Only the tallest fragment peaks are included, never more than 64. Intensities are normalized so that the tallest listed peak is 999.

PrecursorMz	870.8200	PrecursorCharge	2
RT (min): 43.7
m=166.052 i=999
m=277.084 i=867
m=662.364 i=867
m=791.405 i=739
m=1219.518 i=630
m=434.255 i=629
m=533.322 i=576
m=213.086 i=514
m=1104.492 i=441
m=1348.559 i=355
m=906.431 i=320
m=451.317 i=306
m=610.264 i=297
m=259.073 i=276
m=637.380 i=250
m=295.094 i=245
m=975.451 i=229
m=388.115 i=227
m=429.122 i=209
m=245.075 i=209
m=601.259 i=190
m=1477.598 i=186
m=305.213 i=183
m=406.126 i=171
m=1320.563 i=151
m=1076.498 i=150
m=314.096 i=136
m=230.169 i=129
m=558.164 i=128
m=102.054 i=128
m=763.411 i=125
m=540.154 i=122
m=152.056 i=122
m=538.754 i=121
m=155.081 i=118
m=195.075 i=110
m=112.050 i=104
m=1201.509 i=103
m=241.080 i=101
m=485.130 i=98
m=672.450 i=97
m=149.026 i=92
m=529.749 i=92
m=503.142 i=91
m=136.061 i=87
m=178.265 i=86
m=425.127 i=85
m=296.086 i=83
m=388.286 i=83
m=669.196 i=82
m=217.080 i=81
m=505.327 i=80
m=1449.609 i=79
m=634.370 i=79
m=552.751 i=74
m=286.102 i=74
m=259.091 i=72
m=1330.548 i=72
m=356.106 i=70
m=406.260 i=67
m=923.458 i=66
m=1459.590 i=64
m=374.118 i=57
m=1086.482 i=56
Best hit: (+304.21)-EVEEDS(+79.97)EDEEM(+15.99), probability 0.99
Calculated monoisotopic mass: 1739.6293 Da
Peptide ends: one end was not made by the enzyme
Stretches of unproven order: S6-E9
Assigned peaks: 102.054: imm(E), 166.052: y(1), 217.080: ED-CO internal, 241.080: EE-H2O internal, 245.075: ED internal, 259.091: EE internal, 277.084: y(2)-H2O, 295.094: y(2), 305.213: intact tag, 356.106: EED-H2O internal, 374.118: EED internal, 406.126: y(3)-H2O, 406.260: a(1), 434.255: b(1), 505.327: a(2), 533.322: b(2), 634.370: a(3), 662.364: b(3), 763.411: a(4), 791.405: b(4), 906.431: b(5), 975.451: b(6)-H3PO4, 1104.492: b(7)-H3PO4, 1219.518: b(8)-H3PO4, 1348.559: b(9)-H3PO4, 1477.598: b(10)-H3PO4

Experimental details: For digestion, trypsin was used. Fragmented by HCD.